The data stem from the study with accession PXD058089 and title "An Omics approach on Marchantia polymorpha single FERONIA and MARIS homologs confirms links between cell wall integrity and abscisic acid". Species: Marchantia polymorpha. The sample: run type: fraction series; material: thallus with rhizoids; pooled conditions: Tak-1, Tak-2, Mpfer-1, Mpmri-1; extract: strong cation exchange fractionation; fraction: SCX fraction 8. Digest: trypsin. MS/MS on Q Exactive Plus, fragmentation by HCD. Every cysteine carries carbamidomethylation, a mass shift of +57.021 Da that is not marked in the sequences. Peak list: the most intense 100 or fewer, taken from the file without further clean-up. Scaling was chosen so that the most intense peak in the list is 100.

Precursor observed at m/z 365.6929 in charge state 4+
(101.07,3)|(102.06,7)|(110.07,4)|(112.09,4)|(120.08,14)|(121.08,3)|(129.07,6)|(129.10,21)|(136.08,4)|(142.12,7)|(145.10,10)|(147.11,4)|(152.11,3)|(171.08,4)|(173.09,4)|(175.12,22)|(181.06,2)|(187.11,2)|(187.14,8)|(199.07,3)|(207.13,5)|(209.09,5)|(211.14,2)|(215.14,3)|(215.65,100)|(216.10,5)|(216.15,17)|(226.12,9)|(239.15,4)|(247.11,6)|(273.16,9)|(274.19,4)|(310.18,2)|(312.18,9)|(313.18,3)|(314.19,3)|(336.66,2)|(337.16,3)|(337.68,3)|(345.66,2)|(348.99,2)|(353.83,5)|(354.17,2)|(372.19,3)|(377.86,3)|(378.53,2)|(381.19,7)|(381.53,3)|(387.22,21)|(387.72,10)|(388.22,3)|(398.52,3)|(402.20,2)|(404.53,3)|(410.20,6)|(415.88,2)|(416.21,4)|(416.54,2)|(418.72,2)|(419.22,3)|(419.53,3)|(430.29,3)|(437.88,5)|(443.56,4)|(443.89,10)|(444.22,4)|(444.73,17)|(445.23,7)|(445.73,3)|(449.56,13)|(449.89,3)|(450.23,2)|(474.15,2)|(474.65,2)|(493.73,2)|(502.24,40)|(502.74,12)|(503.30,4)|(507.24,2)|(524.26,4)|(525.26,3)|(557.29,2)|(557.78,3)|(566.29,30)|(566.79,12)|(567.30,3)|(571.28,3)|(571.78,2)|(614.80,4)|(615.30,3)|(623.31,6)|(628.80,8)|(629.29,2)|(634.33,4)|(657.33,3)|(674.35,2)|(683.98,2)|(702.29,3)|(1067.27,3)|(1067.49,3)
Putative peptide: LTNKDDVEDVRR (prob. 99%)
Monoisotopic mass: 1458.7427 Da; Matched intensity: 60%; Cleavages seen: 10 of 11; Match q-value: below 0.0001
Fragment ions:
m/z 102.06: Imm-E
m/z 112.09: Imm-R-NH3
m/z 175.12: y1
m/z 187.14: a2
m/z 207.13: y3-NH3^2
m/z 215.14: b2
m/z 215.65: y3^2
m/z 216.10: int. TN
m/z 216.15: y3^2+i
m/z 273.16: y4^2
m/z 314.19: y2-NH3
m/z 337.68: y5^2
m/z 377.86: y9^3
m/z 387.22: y6^2
m/z 387.72: y6^2+i
m/z 388.22: y6^2+2i
m/z 415.88: y10^3
m/z 430.29: y3
m/z 444.73: y7^2
m/z 445.23: y7^2+i
m/z 445.73: y7^2+2i
m/z 449.56: y11^3
m/z 449.89: y11^3+i
m/z 450.23: y11^3+2i
m/z 493.73: y8-NH3^2
m/z 502.24: y8^2
m/z 502.74: y8^2+i
m/z 557.29: y9-H2O^2
m/z 557.78: y9-NH3^2
m/z 566.29: y9^2
m/z 566.79: y9^2+i
m/z 567.30: y9^2+2i
m/z 614.80: y10-NH3^2
m/z 615.30: y10-NH3^2+i
m/z 623.31: y10^2
m/z 657.33: y5-NH3
m/z 674.35: y5